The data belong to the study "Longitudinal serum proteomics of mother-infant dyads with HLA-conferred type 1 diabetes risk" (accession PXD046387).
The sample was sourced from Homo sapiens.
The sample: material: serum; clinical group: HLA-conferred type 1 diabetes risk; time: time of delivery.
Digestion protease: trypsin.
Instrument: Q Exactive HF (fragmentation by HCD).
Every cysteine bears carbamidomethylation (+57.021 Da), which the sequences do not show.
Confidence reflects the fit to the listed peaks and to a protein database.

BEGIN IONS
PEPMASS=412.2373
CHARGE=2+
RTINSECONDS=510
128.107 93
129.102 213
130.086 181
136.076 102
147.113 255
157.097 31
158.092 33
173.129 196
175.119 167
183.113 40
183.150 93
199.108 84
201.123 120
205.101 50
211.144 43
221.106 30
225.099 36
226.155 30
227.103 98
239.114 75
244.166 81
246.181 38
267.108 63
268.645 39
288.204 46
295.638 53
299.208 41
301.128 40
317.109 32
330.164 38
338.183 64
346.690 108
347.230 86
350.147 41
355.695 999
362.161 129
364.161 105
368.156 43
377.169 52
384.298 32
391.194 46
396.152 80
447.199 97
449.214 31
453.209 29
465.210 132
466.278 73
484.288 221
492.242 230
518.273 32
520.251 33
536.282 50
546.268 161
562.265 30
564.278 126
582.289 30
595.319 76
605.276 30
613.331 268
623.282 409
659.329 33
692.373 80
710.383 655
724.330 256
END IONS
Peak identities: 147.113 y1 | 246.181 y2 | 347.230 y3 | 484.288 y4 | 613.331 y5 | 710.383 y6 | 355.695 y6++ | 211.144 b2 | 129.102 y1-H2O | 130.086 y1-NH3 | 466.278 y4-H2O | 595.319 y5-H2O | 692.373 y6-H2O | 346.690 y6-H2O++ | 183.150 a2 | 173.129 int TV-CO | 183.113 int TV-H2O | 199.108 int PE-CO | 201.123 int TV | 227.103 int PE | 239.114 int HT | 267.108 int EH | 338.183 int HTV | 350.147 int EHT-H2O | 364.161 int PEH | 368.156 int EHT | 465.210 int PEHT | 564.278 int PEHTV
Interpretation: LPEHTVK
Est. probability: 99%
Mass error: +0.1 ppm; Matched intensity: 63%; Backbone bonds with an ion: 6 of 6; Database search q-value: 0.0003; Protein's organism: Homo sapiens; Specificity: one end was not made by the enzyme